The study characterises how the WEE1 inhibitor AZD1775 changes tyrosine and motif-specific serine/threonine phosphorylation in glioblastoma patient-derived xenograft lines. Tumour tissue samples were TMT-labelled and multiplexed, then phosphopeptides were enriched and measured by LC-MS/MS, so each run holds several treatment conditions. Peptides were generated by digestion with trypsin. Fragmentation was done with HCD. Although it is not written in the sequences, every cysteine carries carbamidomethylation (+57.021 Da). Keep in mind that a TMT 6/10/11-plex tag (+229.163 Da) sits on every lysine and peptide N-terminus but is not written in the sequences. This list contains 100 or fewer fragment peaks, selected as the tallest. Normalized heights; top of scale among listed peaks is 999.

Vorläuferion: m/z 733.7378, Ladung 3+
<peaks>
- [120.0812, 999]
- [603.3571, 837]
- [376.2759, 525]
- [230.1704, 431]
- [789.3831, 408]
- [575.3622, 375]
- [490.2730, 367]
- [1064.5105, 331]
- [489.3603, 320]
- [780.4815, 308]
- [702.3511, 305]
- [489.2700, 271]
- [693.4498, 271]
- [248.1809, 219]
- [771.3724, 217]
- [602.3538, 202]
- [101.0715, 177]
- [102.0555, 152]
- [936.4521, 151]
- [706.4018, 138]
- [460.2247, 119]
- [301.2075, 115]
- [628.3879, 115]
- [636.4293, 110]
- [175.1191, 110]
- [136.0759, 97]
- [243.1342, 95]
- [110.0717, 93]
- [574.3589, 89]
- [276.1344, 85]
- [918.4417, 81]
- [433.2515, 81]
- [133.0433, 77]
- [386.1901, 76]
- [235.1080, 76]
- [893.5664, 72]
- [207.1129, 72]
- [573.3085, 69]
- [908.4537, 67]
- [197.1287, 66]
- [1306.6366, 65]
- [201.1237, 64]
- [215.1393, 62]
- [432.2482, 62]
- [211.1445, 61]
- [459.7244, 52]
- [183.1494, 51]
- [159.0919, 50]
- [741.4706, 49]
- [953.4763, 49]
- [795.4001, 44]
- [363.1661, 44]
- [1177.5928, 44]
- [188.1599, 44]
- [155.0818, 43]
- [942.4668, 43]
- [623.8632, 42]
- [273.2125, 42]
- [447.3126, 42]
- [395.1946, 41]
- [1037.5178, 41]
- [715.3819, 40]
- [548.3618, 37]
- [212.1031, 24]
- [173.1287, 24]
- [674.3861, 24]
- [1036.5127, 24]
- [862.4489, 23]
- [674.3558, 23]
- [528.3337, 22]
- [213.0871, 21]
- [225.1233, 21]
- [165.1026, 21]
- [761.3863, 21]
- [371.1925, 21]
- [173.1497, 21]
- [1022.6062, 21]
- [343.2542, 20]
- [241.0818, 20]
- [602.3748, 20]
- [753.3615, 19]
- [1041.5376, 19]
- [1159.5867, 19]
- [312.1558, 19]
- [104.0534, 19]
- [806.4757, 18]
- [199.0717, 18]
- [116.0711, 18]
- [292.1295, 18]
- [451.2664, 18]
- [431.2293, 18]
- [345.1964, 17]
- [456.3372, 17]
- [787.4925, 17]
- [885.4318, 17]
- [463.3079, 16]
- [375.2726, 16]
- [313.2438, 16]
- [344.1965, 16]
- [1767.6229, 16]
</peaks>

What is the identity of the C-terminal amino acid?
Lysine, K.

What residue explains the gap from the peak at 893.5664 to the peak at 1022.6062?
Delta = 129.0398; match: glutamate (E) (residue mass 129.0426).

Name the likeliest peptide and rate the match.
DDLESFQLEISGFLK, 99%

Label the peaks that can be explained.
Imm-Q 101.0715
Imm-E 102.0555
Imm-F 120.0812
IS-CO internal 173.1287
IS internal 201.1237
SF-CO internal 207.1129
LE-CO internal 215.1393
LE-H2O internal 225.1233
cleaved tag 230.1704
SF internal 235.1080
LE internal 243.1342
FQ internal 276.1344
SGF internal 292.1295
b1 345.1964
SFQ internal 363.1661
QLE internal 371.1925
y1 376.2759
b2 460.2247
y2 489.3603
b3 573.3085
y9-NH3++ 623.8632
y3 636.4293
a4 674.3558
y4 693.4498
b4 702.3511
a5 761.3863
b5-H2O 771.3724
y5 780.4815
b5 789.3831
y6 893.5664
a6 908.4537
b6-H2O 918.4417
b6 936.4521
y7 1022.6062
a7 1036.5127
b7 1064.5105
b8-H2O 1159.5867
b8 1177.5928
b9 1306.6366

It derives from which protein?
Protein FAM98B (FAM98B, Q52LJ0), residues 75 to 89.

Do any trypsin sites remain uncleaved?
No, none.